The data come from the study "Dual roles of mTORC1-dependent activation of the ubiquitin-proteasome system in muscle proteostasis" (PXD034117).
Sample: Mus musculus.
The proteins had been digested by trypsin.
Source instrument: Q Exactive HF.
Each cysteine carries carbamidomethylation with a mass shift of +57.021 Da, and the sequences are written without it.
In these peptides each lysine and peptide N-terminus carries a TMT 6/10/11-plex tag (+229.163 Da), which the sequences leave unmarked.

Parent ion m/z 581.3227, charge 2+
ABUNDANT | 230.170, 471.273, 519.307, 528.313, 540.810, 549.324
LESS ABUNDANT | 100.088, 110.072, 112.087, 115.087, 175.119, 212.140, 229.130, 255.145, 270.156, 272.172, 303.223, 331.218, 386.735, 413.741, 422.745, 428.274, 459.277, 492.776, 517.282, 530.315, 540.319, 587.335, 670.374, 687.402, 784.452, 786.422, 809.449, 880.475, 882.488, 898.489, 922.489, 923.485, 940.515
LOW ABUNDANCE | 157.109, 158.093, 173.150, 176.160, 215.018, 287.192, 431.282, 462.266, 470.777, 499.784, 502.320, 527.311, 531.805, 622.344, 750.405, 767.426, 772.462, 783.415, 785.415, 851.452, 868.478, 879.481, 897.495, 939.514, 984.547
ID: TQAGM[Oxidation]RPR
Probability: 0.99
PTMs: oxidation on M5
Elemental formula: C44[13C]4H85N16[15N]O14S
Mass error: +1.8 ppm
Share of listed intensity explained: 34%
Bond coverage: 7 of 7
Protein's organism: Mus musculus
Stretches of unproven order: none
Labelled peaks: 112.087 -> immonium R-NH3; 157.109 -> y1-H2O; 158.093 -> y1-NH3; 175.119 -> y1; 230.170 -> intact tag; 255.145 -> y2-NH3; 272.172 -> y2; 303.223 -> a1; 331.218 -> b1; 428.274 -> y3; 431.282 -> a2; 459.277 -> b2; 502.320 -> a3; 530.315 -> b3; 549.324 -> prec-CH4SO++; 587.335 -> b4; 670.374 -> b5-CH4SO; 767.426 -> y7-CH4SO